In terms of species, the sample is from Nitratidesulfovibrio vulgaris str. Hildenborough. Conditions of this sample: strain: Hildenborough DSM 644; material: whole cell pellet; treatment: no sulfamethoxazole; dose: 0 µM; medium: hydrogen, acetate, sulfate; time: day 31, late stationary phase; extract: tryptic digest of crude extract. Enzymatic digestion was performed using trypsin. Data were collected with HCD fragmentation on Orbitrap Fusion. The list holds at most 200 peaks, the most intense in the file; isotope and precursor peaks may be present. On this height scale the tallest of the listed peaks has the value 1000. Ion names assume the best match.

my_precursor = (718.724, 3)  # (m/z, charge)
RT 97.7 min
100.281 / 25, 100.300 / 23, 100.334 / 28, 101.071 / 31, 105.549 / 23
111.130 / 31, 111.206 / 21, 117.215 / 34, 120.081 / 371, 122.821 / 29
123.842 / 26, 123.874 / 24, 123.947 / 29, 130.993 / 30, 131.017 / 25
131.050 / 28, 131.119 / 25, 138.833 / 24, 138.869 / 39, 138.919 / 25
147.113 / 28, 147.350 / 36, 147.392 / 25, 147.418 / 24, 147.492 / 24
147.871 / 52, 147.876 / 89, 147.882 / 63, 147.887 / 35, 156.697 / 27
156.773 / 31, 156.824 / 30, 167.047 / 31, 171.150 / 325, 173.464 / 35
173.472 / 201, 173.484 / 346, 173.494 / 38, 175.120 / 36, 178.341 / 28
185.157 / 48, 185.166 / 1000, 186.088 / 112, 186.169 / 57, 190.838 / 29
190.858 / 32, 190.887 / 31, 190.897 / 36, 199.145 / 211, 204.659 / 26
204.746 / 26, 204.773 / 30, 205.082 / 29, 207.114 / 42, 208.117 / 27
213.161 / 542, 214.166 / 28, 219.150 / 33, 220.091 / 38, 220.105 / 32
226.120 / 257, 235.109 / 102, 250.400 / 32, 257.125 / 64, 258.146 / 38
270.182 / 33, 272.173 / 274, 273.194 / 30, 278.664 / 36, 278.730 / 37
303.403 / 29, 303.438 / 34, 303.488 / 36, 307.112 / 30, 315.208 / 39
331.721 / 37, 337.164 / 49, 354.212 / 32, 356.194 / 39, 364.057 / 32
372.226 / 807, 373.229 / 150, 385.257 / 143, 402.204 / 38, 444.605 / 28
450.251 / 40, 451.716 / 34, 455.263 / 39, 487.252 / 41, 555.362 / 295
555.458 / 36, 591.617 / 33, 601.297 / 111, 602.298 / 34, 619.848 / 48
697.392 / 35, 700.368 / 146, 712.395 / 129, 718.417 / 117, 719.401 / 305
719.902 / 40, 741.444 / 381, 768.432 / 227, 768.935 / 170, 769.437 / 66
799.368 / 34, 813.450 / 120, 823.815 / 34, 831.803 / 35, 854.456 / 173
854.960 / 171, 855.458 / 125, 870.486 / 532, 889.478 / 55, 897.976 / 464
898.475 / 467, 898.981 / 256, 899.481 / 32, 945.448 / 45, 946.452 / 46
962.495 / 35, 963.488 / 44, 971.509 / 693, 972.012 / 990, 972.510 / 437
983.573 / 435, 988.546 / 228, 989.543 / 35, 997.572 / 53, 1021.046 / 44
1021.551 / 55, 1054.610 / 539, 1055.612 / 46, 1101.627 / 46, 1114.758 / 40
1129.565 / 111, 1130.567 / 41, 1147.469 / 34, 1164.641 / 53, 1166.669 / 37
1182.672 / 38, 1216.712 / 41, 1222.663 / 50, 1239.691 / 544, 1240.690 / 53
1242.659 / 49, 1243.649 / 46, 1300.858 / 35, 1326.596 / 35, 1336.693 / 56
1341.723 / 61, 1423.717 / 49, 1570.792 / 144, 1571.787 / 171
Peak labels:
mz,ion
147.113,y1
372.226,y3
487.252,y4
601.297,y5
700.368,y6
813.450,y7
997.572,y9
768.432,y14^2
854.456,y16^2
897.976,y17^2
971.509,y18^2
1021.046,y19^2
213.161,b2
1341.723,b13
258.146,y2-NH3
354.212,y3-H2O
455.263,y8-NH3^2
185.166,a2
101.071,Imm-Q
120.081,Imm-F
186.169,a2 iso1
214.166,b2 iso1
373.229,y3 iso1
602.298,y5 iso1
768.935,y14^2 iso1
769.437,y14^2 iso2
854.960,y16^2 iso1
855.458,y16^2 iso2
898.475,y17^2 iso1
898.981,y17^2 iso2
899.481,y17^2 iso3
972.012,y18^2 iso1
972.510,y18^2 iso2
1021.551,y19^2 iso1
Candidates:
* LVFSGDLGRPDALIVNDPQK, 99%
Calculated mass: 2153.1481 Da
Intensity explained: 46%
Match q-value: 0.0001
Protein: Metallo-beta-lactamase family protein (DVU_1530, Q72BV4)
Organism: Nitratidesulfovibrio vulgaris
Order taken from the database: G5-D6, L7-D11, A12-L13, P18-Q19
Likely also present: VVGQALEWGIIPR [z=2] - y1 175.120, b2 199.145, y2 272.173, y3 385.257, y5 555.362, b7 697.392, y6 741.444, y7 870.486, y8 983.573, y9 1054.610, b11 1166.669, y10 1182.672, y11 1239.691